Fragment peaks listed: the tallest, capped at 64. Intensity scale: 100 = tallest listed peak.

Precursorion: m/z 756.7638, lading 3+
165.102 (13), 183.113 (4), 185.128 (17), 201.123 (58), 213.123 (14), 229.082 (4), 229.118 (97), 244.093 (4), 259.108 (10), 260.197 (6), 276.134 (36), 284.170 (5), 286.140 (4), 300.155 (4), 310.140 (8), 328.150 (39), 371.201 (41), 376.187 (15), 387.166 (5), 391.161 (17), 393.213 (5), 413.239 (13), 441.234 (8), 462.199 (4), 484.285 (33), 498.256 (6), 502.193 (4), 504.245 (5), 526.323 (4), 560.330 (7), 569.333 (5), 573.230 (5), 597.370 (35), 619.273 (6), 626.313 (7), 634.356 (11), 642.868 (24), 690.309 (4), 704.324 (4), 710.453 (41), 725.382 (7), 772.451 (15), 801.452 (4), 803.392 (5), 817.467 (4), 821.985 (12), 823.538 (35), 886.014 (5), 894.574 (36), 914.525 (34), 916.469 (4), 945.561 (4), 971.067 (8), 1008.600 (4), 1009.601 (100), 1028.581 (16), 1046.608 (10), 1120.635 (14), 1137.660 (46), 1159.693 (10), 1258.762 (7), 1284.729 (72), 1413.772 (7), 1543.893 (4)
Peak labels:
260.197  y(2)
817.467  y(7)
945.561  y(8)
1046.608  y(9)
1159.693  y(10)
1258.762  y(11)
1543.893  y(14)
772.451  y(14)^2+
821.985  y(15)^2+
886.014  y(16)^2+
914.525  y(17)^2+
971.067  y(18)^2+
1028.581  y(19)^2+
213.123  b(2)
328.150  b(3)
441.234  b(4)
498.256  b(5)
626.313  b(6)
725.382  b(7)
310.140  b(3)-18
185.128  a(2)
300.155  a(3)
413.239  a(4)
286.140  int DLG
Potential peptides: {"[Delta:H(2)C(2)]-VSDLGQVGEVVITKDDTLLLK": "85%", "anything else": "15%"}
Precursor error: +3.1 ppm | Cleavages seen: 12 of 20 | Protein's organism: Drosophila melanogaster | Precursor neutral mass: 2267.270 Da | Order taken from the database: V1-S2, G8-V10, D15-L19, L20-K21

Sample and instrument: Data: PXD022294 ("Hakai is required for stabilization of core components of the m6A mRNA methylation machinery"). The sample under study is from Drosophila melanogaster. Experimental condition: strain: S2R+; material: cells; silac mix: Hakai knockdown (heavy) vs lacZ control knockdown (light), forward. Protein digestion was performed with trypsin. Acquisition: HCD on Q Exactive Plus.